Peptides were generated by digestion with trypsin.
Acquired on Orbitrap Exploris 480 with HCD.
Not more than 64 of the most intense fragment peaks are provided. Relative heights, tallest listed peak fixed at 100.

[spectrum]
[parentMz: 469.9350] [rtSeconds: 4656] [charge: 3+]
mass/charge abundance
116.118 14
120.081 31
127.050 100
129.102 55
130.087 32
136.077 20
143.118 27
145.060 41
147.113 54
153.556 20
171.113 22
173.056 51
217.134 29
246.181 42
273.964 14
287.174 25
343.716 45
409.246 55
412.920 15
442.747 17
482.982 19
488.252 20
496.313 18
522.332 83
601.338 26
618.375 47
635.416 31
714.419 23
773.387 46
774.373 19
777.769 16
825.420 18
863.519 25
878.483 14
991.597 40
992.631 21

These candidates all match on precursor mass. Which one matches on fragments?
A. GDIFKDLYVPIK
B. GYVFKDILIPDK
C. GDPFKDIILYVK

C. Matched ions (b and y): 3 for A, 1 for B and 10 for C.

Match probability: 99%
Interpreted peaks:
120.08	immonium F
129.10	y1-H2O
130.09	y1-NH3
136.08	immonium Y
145.06	a2
147.11	y1
173.06	b2
246.18	y2
409.25	y3
488.25	int DPFK
496.31	y8^2
522.33	y4
601.34	int PFKDI
618.38	y10^2
635.42	y5
714.42	int PFKDII
773.39	b7
863.52	y7